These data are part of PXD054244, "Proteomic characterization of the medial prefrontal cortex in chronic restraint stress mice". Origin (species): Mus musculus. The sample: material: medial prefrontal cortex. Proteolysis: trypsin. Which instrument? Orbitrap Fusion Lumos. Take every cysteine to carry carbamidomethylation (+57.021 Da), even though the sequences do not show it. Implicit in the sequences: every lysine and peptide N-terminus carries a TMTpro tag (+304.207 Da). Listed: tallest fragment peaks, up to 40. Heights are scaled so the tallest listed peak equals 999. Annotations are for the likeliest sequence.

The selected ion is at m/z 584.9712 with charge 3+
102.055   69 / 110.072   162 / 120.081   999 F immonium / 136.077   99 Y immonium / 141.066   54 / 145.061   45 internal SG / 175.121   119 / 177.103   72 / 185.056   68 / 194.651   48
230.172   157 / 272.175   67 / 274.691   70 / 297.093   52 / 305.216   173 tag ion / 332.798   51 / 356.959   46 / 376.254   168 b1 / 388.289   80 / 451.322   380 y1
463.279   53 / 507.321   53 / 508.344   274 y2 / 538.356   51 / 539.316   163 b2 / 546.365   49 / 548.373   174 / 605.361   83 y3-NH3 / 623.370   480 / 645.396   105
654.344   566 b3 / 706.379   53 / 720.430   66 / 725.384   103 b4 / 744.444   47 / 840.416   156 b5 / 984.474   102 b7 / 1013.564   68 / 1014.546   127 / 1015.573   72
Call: AYDADSGFNGK
Est. probability: 0.90
Other candidates: none in contention
Modified residues: only the fixed ones
Elemental formula: C65[13C]14H119N15[15N]4O25
Calculated mass: 1751.8976 Da
Precursor error: -3.3 ppm
Bond coverage: 8 of 10
Species: Mus musculus
Measured neutral mass: 1751.892 Da